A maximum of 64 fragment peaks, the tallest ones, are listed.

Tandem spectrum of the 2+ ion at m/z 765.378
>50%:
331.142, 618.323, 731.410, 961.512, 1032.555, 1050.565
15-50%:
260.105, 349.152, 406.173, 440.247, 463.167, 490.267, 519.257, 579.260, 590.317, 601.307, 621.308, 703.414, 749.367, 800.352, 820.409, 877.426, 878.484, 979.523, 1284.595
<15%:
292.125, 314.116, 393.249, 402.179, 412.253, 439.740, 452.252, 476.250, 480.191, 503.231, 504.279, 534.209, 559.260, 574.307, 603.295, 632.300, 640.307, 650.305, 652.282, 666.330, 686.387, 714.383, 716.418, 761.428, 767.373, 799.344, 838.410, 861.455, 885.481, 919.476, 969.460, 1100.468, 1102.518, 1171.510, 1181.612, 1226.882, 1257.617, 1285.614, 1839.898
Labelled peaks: 260.11 [internal MQ]; 331.14 [y3-H2O]; 349.15 [y3]; 402.18 [internal AMQA]; 406.17 [internal YQN]; 463.17 [y4-NH3]; 476.25 [internal NIFT]; 480.19 [y4]; 504.28 [b4]; 519.26 [internal YQNI]; 534.21 [y5-NH3]; 601.31 [b5-NH3]; 618.32 [b5]; 652.28 [y6]; 703.41 [a6]; 714.38 [b6-NH3]; 731.41 [b6]; 799.34 [y7]; 861.46 [b7-NH3]; 878.48 [b7]; 961.51 [b8-H2O]; 979.52 [b8]; 1032.56 [b9-H2O]; 1050.57 [b9]; 1181.61 [b10]
Possible peptides:
1) LVYQNIFTAMQAM [very high]
Mods: none
Monoisotopic mass: 1528.7418 Da
Bond coverage: 7 of 12
Observed mass: 1528.741 Da
Peptide ends: one end was not made by the enzyme

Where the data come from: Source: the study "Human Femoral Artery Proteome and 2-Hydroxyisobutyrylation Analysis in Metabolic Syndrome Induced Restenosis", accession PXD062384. Sample: Homo sapiens. Protein digestion was performed with trypsin. Spectra from timsTOF Pro. The software merged each recognised isotope cluster into one peak at charge 1.